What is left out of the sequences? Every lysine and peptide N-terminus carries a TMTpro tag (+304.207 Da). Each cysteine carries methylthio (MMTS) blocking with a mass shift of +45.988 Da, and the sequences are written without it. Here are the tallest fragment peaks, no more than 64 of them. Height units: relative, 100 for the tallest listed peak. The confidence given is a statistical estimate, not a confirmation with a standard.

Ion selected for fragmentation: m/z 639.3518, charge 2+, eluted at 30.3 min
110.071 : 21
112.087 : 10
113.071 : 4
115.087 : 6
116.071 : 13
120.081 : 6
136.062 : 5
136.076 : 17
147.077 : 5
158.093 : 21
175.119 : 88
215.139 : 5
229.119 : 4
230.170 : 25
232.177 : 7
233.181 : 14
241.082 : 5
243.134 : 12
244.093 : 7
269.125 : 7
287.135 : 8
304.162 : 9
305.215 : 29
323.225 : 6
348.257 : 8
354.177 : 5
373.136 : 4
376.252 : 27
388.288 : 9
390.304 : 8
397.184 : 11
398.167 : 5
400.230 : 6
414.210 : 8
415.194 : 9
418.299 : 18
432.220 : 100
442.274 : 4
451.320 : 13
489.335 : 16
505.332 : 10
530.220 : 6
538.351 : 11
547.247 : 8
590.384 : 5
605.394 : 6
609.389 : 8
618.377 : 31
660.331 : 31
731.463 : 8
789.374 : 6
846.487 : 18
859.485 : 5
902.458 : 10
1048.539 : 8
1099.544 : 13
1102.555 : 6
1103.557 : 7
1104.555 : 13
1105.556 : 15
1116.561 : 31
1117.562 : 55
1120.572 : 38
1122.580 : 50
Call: ALELDQER
Reliability: firm
Next best: none
Mods: only the fixed ones
Calculated monoisotopic mass: 1276.6948 Da
Precursor mass error: -4.5 ppm
Matched intensity: 50%
Backbone bonds with an ion: 7 of 7
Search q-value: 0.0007
Source protein: Radixin (RDX, P35241)
Position in protein: 372-379
Organism: Homo sapiens
Fragment annotation: 112.087 (imm R-NH3) | 158.093 (y1-NH3) | 175.119 (y1) | 215.139 (int(LE-CO)) | 229.119 (int(LD)) | 243.134 (int(LE)) | 244.093 (int(DQ)) | 287.135 (y2-NH3) | 304.162 (y2) | 305.215 (intact tag) | 348.257 (a1) | 373.136 (int(DQE)) | 376.252 (b1) | 414.210 (y3-H2O) | 415.194 (y3-NH3) | 432.220 (y3) | 489.335 (b2) | 530.220 (y4-NH3) | 547.247 (y4) | 590.384 (a3) | 618.377 (b3) | 660.331 (y5) | 731.463 (b4) | 789.374 (y6) | 846.487 (b5) | 902.458 (y7)

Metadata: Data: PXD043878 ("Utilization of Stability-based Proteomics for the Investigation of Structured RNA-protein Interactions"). Material from Homo sapiens was analysed. Experimental condition: strain: LNCaP; material: nuclear lysate. Digestion: trypsin. How were the spectra acquired? On Orbitrap Exploris 480, using HCD.